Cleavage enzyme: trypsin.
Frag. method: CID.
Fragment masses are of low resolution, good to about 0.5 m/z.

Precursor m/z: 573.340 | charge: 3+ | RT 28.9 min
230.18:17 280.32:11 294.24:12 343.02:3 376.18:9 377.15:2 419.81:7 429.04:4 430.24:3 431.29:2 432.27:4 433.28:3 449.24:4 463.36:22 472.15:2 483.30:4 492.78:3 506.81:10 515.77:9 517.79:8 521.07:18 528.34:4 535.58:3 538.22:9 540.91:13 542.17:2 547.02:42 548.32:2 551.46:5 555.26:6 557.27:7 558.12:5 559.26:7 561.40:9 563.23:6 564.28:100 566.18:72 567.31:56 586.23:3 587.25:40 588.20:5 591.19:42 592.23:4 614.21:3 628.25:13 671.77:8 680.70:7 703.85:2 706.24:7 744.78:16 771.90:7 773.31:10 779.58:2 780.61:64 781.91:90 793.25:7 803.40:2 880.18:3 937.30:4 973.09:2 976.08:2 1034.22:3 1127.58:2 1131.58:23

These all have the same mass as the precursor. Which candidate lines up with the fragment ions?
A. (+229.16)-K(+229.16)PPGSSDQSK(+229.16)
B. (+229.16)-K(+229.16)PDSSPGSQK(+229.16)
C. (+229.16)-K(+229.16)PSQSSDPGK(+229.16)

Option A: (+229.16)-K(+229.16)PPGSSDQSK(+229.16). Matches among the b and y ions: 21 for A, 14 for B and 11 for C.

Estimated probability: 99%
Ion assignments: 376.18 [y1], 591.19 [y3], 706.24 [y4], 793.25 [y5], 937.30 [y7], 517.79 [y8(2+)], 1131.58 [y9], 566.18 [y9(2+)], 587.25 [b1], 294.24 [b1(2+)], 419.81 [b4(2+)], 506.81 [b6(2+)], 1127.58 [b7], 564.28 [b7(2+)], 628.25 [b8(2+)], 671.77 [b9(2+)], 463.36 [y2 or b5(2+)], 377.15 [y1 iso1], 588.20 [b1 iso1], 592.23 [y3 iso1]